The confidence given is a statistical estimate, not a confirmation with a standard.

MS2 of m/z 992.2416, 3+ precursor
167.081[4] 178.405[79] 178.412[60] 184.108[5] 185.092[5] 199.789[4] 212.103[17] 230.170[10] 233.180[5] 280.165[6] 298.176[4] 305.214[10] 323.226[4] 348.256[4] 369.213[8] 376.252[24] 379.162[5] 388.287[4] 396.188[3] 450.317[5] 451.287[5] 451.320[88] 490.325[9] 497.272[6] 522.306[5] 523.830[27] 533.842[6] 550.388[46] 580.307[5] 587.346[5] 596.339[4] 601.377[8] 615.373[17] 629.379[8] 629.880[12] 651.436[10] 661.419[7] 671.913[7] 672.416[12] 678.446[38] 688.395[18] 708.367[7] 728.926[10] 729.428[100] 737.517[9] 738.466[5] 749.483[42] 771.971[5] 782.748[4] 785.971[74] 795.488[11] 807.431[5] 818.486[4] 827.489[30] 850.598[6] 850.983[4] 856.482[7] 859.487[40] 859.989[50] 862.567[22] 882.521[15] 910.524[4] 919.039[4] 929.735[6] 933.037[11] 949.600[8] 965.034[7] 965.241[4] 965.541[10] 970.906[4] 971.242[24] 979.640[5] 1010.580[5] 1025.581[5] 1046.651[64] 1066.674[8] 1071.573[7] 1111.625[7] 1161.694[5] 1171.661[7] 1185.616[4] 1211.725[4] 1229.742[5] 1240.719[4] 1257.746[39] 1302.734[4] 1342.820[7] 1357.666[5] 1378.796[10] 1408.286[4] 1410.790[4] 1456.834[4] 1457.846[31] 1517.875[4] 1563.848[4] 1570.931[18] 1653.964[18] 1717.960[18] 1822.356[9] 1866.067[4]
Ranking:
1. (tmtpro)-K(tmtpro)LESYLDLM(ox)PNPSLAQVK(tmtpro)	99%
Mods: a TMTpro tag on the N-terminus, a TMTpro tag on K1, oxidation on M9 and a TMTpro tag on K18; Theoretical neutral mass: 2973.7031 Da; Cleavages seen: 16 of 17; From protein: HAUS augmin-like complex subunit 1 (HAUS1, Q96CS2); Residues: 237-254; Measured neutral mass: 2973.703 Da; Residues whose order the peaks leave open: P10-N11
Peak assignments: int(PS-H2O) (167.081) | int(PN-CO) (184.108) | int(PS) (185.092) | int(PN) (212.103) | int(PSL-H2O) (280.165) | int(PSL) (298.176) | intact tag (305.214) | int(PSLA) (369.213) | int(PNPS) (396.188) | y1 (451.320) | b3^2+ (490.325) | int(PSLAQ) (497.272) | y7^2+ (523.830) | b4^2+ (533.842) | y2 (550.388) | int(PNPSLA) (580.307) | int(PSLAQV) (596.339) | b5^2+ (615.373) | y9^2+ (629.379) | y9^2+ iso1 (629.880) | y3-NH3 (661.419) | b6^2+ (671.913) | y3 (678.446) | b7^2+ (729.428) | b1 (737.517) | y4 (749.483) | b8^2+ (785.971) | b2 (850.598) | b9^2+ (859.487) | b9^2+ iso1 (859.989) | y5 (862.567) | y6 (949.600) | b11^2+ (965.034) | b11^2+ iso1 (965.541) | p-CH4SO^3+ (970.906) | b3 (979.640) | y7 (1046.651) | b4 (1066.674) | b5-H2O (1211.725) | b5 (1229.742) | y9-NH3 (1240.719) | y9 (1257.746) | b6 (1342.820) | b7 (1457.846) | y11 (1517.875) | b8 (1570.931) | b9-CH4SO (1653.964) | b9 (1717.960)

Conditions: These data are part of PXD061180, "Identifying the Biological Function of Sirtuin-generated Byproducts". Taxon: Homo sapiens. Recorded for this sample: strain: HCT116; material: cell lysate; extract: soluble fraction after 48-58 °C heat gradient; multiplexed treatments: water control, O-acetyl-ADP-ribose, ADP-ribose, nicotinamide, NAD, AMP (1 mM each). For digestion, trypsin was used. These are HCD spectra acquired on Orbitrap Fusion Lumos.